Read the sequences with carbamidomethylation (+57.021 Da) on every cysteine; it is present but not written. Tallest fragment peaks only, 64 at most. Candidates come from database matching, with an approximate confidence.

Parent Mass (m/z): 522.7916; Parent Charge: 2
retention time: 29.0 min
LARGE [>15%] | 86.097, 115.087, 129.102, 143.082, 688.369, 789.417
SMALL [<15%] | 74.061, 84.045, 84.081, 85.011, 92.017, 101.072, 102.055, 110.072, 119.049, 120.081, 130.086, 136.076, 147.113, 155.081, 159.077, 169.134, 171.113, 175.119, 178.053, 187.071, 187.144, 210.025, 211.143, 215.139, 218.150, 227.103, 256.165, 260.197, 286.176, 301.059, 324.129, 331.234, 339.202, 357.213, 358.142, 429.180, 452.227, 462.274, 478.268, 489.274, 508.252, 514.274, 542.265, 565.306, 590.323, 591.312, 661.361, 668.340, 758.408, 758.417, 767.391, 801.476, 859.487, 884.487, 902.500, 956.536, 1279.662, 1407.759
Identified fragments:
147.113 y1 +K
260.197 y2 +I
331.234 y3 +A
462.274 y4 +M
591.312 y5 +E
688.369 y6 +P
789.417 y7 +T
902.500 y8 +L
143.082 b2 +AA
256.165 b3 +L
357.213 b4 +T
129.102 y1-H2O
130.086 y1-NH3
884.487 y8-H2O
478.268 y9-H2O^2+
339.202 b4-H2O
115.087 a2
514.274 p-NH3^2+
187.144 int(LT-CO)
215.139 int(LT)
227.103 int(PE)
286.176 int(ALT)
358.142 int(PEM)
429.180 int(PEMA)
542.265 int(PEMAI)
74.061 immonium T
84.045 immonium E-H2O
84.081 immonium K-NH3
86.097 immonium L/I
102.055 immonium E
Sequence: AALTPEMAIK - firm
Modified residues: none | Molecular formula: C46H81N11O14S | Calculated mass: 1043.5685 Da | Explained intensity: 69% | Cleavages seen: 8 of 9 | Neutral mass: 1043.569 Da | Order taken from the database: none

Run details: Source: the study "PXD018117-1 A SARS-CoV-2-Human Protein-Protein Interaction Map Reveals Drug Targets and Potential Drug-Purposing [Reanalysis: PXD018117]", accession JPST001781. The peptides come from proteins digested with trypsin. The measurements were made on Q Exactive Plus.